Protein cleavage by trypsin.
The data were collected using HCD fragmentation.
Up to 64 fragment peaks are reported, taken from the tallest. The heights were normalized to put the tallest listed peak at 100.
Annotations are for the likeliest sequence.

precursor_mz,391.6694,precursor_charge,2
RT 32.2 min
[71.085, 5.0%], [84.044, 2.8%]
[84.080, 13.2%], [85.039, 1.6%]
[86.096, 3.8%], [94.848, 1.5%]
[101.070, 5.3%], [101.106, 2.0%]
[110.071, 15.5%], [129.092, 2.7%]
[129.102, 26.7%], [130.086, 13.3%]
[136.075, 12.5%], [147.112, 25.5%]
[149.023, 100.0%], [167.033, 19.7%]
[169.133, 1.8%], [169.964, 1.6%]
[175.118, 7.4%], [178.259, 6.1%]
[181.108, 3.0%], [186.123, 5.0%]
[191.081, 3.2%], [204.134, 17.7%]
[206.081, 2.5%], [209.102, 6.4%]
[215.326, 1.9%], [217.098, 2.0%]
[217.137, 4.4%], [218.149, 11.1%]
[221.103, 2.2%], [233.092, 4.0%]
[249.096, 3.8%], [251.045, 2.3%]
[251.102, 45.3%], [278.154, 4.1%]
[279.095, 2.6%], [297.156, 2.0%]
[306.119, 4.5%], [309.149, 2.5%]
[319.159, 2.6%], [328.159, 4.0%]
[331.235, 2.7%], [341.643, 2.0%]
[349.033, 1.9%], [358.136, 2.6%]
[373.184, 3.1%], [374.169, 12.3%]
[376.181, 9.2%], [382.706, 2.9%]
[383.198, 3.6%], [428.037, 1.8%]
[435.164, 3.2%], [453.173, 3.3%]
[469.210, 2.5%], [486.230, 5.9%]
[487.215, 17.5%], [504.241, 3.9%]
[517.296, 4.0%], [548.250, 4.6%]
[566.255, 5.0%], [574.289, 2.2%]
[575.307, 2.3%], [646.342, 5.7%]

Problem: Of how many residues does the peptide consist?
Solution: It has 7 residues.

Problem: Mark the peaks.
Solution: y1 +K (147.112); y2 +G (204.134); y3 +D (319.159); y4 +G (376.181); y5 +Q (504.241); b2 +DY (279.095); y1-H2O (129.102); y1-NH3 (130.086); y2-H2O (186.123); y5-H2O (486.230); y5-NH3 (487.215); a2 (251.102); internal QGDG (358.136); immonium Q-NH3 (84.044); immonium K-NH3 (84.080); immonium Q (101.070); immonium K (101.106); immonium Y (136.075)

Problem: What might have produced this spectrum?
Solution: DYQGDGK
Assignment confidence: 0.98

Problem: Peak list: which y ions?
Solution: y1, y2, y3, y4 and y5.